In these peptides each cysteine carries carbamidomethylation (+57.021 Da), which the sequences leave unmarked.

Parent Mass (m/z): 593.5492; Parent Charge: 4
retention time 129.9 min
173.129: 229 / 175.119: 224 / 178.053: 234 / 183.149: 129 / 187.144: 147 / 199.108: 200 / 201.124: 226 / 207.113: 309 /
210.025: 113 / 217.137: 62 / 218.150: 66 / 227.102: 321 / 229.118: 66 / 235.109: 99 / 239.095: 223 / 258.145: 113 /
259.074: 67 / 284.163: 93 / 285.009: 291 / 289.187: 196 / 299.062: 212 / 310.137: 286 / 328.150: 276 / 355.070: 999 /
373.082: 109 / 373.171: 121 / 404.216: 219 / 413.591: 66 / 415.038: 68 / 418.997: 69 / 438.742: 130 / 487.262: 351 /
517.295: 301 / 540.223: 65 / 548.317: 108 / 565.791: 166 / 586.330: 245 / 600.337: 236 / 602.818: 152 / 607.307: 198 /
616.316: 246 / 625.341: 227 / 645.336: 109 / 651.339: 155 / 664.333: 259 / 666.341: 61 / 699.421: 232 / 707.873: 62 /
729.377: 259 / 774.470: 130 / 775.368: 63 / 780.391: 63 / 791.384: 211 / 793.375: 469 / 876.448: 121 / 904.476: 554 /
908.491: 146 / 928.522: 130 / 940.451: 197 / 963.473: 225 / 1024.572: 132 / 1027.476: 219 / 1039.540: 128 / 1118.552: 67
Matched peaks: 218.15 is y2 +AK, 289.19 is y3 +A, 404.22 is y4 +D, 517.30 is y5 +L, 664.33 is y6 +M(ox), 793.38 is y7 +E, 940.45 is y8 +F, 1027.48 is y9 +S, 791.38 is b6, 904.48 is b7 +I, 565.79 is b9^2 +PE, 616.32 is b10^2 +T, 201.12 is y2-NH3, 600.34 is y6-CH4SO, 729.38 is y7-CH4SO, 775.37 is y7-H2O, 876.45 is y8-CH4SO, 963.47 is y9-CH4SO, 607.31 is b10-H2O^2, 310.14 is internal PET-H2O, 328.15 is internal PET
Best candidate: FKKEEEIPETISFEM(ox)LDAAK, 99%
PTMs: oxidation on M15 | Formula: C106H167N23O36S | Precursor mass error: +0.5 ppm | Backbone bonds with an ion: 12 of 19 | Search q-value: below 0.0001 | Species: Mus musculus | Measured neutral mass: 2370.168 Da | Residues the ladder does not order: F1-E6, P8-E9, A19-K20
Probably co-isolated: SGIDILVGTPGR, 2+, precursor 592.84. Ions: 175.12 is y1, 258.15 is b3, 373.17 is b4, 487.26 is y5, 586.33 is y6

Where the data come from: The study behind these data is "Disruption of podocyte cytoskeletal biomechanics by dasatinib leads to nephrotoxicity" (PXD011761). The sample under study is from Mus musculus. Lysates were immunoprecipitated with anti-phosphotyrosine beads, run on SDS-PAGE and digested in-gel with trypsin. Peptides were separated on a nanoLC C18 column (205 min gradient) and analysed on a Q Exactive in positive mode with data-dependent MS/MS. Sample conditions: strain: conditionally immortalized mouse podocyte line; material: differentiated podocytes (cultured cells); treatment: dasatinib; dose: 2 µM; time: 1 h treatment; extract: phosphotyrosine immunoprecipitation, in-gel trypsin digest. Proteins were subjected to digestion with trypsin. Recorded on Q Exactive.